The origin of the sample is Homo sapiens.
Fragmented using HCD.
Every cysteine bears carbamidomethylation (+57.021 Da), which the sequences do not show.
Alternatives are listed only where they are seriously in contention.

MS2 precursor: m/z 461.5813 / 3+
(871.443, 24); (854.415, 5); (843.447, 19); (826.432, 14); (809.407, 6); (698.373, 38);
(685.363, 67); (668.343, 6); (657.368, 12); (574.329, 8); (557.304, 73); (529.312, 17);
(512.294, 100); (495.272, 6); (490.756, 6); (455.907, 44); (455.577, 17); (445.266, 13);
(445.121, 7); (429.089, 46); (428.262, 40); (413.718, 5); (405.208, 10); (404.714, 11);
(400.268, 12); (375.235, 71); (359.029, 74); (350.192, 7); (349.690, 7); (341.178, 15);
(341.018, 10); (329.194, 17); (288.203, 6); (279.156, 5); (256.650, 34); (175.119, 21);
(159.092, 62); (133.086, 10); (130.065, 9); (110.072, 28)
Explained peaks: [(175.12, "y1 +R"), (288.20, "y2 +L"), (375.24, "y3 +S"), (512.29, "y4 +H"), (256.65, "y4²⁺"), (698.37, "y5 +W"), (349.69, "y5²⁺"), (826.43, "y6 +Q"), (413.72, "y6²⁺"), (329.19, "b3 +RTA"), (428.26, "b4 +V"), (557.30, "b5 +E"), (279.16, "b5²⁺"), (685.36, "b6 +Q"), (871.44, "b7 +W"), (495.27, "y4-NH3"), (341.18, "y5-NH3²⁺"), (809.41, "y6-NH3"), (404.71, "y6-H2O²⁺"), (405.21, "y6-NH3²⁺"), (668.34, "b6-NH3"), (854.42, "b7-NH3"), (400.27, "a4"), (529.31, "a5"), (657.37, "a6"), (843.45, "a7"), (455.58, "precursor-H2O³⁺"), (455.91, "precursor-NH3³⁺"), (110.07, "imm. H"), (159.09, "imm. W")]
Leading candidate: RTAVEQWHSLR, confident
Modifications: none
Molecular formula: C60H95N21O17
Theoretical neutral mass: 1381.7215 Da
Mass error: +0.4 ppm
Matched intensity: 81%
Cleavages seen: 8 of 10
Precursor neutral mass: 1381.722 Da